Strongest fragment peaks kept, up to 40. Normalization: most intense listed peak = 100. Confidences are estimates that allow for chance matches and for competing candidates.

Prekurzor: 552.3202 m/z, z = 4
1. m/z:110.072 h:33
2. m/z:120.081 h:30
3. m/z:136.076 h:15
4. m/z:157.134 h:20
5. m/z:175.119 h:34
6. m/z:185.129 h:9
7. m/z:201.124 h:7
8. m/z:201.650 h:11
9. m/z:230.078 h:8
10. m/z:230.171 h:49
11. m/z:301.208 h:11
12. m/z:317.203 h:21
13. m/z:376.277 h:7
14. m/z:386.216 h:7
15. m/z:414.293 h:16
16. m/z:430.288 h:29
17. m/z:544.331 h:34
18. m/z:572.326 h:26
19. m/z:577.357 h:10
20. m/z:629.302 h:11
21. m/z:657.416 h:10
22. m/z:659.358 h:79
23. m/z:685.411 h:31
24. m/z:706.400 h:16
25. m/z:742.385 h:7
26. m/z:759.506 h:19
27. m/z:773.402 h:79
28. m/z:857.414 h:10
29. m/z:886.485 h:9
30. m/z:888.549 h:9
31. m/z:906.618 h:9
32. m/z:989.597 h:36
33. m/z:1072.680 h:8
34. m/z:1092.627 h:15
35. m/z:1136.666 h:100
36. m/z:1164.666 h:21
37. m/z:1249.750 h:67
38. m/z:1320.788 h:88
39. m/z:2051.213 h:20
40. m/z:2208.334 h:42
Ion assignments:
120.081: Imm-F
157.134: int. IA-CO
175.119: y1
185.129: int. IA
230.078: int. ND
230.171: tag ion
317.203: b1
430.288: b2
544.331: b3
659.358: b4
759.506: y4
773.402: b5
886.485: b6
888.549: y5
989.597: y6
1136.666: y7
1249.750: y8
1320.788: y9
Ranking: {"(tmt)-SINDNIAIFTEVQK(tmt)R": 0.99}
PTMs: a TMT 6/10/11-plex tag on the N-terminus and a TMT 6/10/11-plex tag on K14
Formula: C92[13C]8H166N24[15N]2O29
Monoisotopic mass: 2205.2523 Da
Share of listed intensity explained: 68%
From protein: Cytoskeleton-associated protein 4 (CKAP4, Q07065)
Protein's organism: Homo sapiens
Measured neutral mass: 2205.252 Da
Order taken from the database: V12-K14

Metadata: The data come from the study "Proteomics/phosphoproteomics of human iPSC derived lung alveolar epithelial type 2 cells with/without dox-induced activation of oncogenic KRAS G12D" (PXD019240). Taxon: Homo sapiens. The sample was digested using trypsin. Spectrometer: Q Exactive HF-X. Charge deconvolution was applied to those fragments whose charge was readable.